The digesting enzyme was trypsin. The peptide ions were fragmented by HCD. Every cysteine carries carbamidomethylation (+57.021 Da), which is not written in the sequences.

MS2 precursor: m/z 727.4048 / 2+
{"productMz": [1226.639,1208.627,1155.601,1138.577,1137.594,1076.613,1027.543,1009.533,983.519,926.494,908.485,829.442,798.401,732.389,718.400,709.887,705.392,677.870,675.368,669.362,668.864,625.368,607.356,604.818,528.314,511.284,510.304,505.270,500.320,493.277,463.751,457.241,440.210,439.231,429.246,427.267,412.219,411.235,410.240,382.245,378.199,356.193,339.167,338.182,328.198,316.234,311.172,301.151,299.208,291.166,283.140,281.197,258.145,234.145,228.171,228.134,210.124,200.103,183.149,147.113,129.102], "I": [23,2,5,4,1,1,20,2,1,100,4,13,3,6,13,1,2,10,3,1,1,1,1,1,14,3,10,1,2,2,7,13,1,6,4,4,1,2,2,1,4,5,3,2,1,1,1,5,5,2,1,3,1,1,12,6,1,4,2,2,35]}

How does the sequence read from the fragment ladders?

At charge 2+, a precursor m/z of 727.4048 gives a neutral mass of 1452.795 Da.

y ladder, read from the C-terminal end, beginning with water plus a proton (19.018):
y1 147.113: +128.095 = K
y2 234.145: +87.032 = S
y3 291.166: +57.021 = G
y4 378.199: +87.033 = S
y(n) 675.368: +297.169 = an unassigned stretch
y(n) 732.389: +57.021 = G
y(n) 829.442: +97.053 = P
y(n) 926.494: +97.052 = P
y(n) 1027.543: +101.049 = T
y(n) 1155.601: +128.058 = Q
y(n) 1226.639: +71.038 = A
From the end of the y ladder to the whole peptide (MH+): 227.16 = a gap that may be K + V (this step gives no order)

For the b series, read from the N-terminus and start from a proton (1.007):
b2 228.171: +227.164 = a gap that may be K + V (this step gives no order)
b3 299.208: +71.037 = A
b4 427.267: +128.059 = Q
b5 528.314: +101.047 = T
b6 625.368: +97.054 = P
b(n) 1076.613: +451.245 = an unassigned stretch

These singly charged ions give only part of the sequence: <gap 227.164>AQTPPG<gap 297.169>SGSK.

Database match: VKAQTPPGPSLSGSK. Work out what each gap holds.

The gap of 227.164 is VK, calculated 227.163.
The gap of 297.169 is PSL, calculated 297.169.
Peptide mass: 1452.794 Da (calculated).

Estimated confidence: 99%
Peak labels: 129.102 = y(1)-H2O, 147.113 = y(1), 200.103 = int(AQ), 228.171 = b(2), 234.145 = y(2), 258.145 = int(LSG), 281.197 = b(3)-H2O, 283.140 = int(AQT-H2O), 291.166 = y(3), 299.208 = b(3), 301.151 = int(AQT), 328.198 = int(KAQ), 339.167 = int(PGPS), 378.199 = y(4), 410.240 = b(4)-NH3, 427.267 = b(4), 429.246 = int(KAQT), 463.751 = y(10)²⁺, 500.320 = a(5), 505.270 = y(11)-H2O²⁺, 510.304 = b(5)-H2O, 511.284 = b(5)-NH3, 528.314 = b(5), 604.818 = y(13)-H2O²⁺, 607.356 = b(6)-H2O, 625.368 = b(6), 668.864 = y(14)-H2O²⁺, 669.362 = y(14)-NH3²⁺, 675.368 = y(7), 677.870 = y(14)²⁺, 705.392 = b(7)-NH3, 718.400 = prec-H2O²⁺, 732.389 = y(8), 829.442 = y(9), 908.485 = y(10)-H2O, 926.494 = y(10), 1009.533 = y(11)-H2O, 1027.543 = y(11), 1076.613 = b(11), 1137.594 = y(12)-H2O, 1138.577 = y(12)-NH3, 1155.601 = y(12), 1208.627 = y(13)-H2O, 1226.639 = y(13)